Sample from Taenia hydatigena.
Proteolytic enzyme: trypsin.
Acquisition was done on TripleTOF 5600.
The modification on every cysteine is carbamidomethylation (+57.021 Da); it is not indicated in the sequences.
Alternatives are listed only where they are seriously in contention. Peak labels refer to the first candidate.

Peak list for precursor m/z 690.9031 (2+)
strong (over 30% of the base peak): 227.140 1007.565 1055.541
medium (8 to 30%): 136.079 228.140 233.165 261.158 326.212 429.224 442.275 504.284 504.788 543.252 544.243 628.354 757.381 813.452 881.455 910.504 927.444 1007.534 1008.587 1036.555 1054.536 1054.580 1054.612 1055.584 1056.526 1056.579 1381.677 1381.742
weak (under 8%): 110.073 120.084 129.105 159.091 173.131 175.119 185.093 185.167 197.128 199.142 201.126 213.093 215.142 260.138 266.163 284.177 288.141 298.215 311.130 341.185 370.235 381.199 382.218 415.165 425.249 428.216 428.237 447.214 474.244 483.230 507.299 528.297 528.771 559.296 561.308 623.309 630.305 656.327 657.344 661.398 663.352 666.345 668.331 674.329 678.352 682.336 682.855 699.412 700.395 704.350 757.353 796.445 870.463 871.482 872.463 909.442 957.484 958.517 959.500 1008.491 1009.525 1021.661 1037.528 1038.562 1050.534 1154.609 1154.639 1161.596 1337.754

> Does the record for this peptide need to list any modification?
No, there is none to report.

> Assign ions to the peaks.
175.12 y1
442.28 y4
699.41 y7
813.45 y8
910.50 y9
1007.57 y10
504.28 y10++
261.16 b2
425.25 y4-NH3
233.17 a2
504.79 y10++ 13C

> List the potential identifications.
FIIPPNASVGPLR 99%

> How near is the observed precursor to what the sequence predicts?
The m/z calculates to 690.9035, so the error is -0.6 ppm.

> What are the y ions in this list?
y1, y4, y7, y8, y9 and y10.

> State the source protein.
Ankyrin-3 (TcWFU_001225, A0ABR4Q8Q1, Taenia crassiceps), residues 1016 to 1028; number of other genes with the same peptide: 1.

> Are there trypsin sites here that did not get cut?
Count: 0.